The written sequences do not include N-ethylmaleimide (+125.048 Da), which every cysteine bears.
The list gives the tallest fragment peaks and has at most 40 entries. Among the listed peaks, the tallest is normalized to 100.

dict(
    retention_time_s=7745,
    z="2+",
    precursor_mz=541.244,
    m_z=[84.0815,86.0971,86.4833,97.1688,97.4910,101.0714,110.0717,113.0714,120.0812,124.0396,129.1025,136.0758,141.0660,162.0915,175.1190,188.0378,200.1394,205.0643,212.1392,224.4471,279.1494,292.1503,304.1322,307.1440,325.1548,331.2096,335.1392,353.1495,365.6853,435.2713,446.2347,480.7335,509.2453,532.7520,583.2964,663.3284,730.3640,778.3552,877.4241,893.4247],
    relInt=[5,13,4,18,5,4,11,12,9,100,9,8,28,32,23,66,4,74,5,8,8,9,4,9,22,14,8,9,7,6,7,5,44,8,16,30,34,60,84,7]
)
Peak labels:
- Imm-L/I, 86.0971
- Imm-F, 120.0812
- b2-CH4SO, 141.0660
- y1, 175.1190
- b2, 205.0643
- b3, 304.1322
- y3, 435.2713
- parent-CH4SO++, 509.2453
- y4, 663.3284
- y5, 778.3552
- y6, 877.4241
Match: GM[+15.9949]VDCFIR
Estimated confidence: very strong
Next best: none found
PTMs: oxidation on M2; Formula: C46H72N12O14S2; Intensity explained: 45%; Backbone bonds with an ion: 5 of 7; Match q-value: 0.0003; Taxon: Drosophila melanogaster

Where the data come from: The sample originates from Drosophila melanogaster. Conditions of this sample: strain: S2R+; material: cells; genotype: control knockdown (lacZ dsRNA). The digesting enzyme was trypsin. Fragmentation: HCD; instrument: Q Exactive Plus.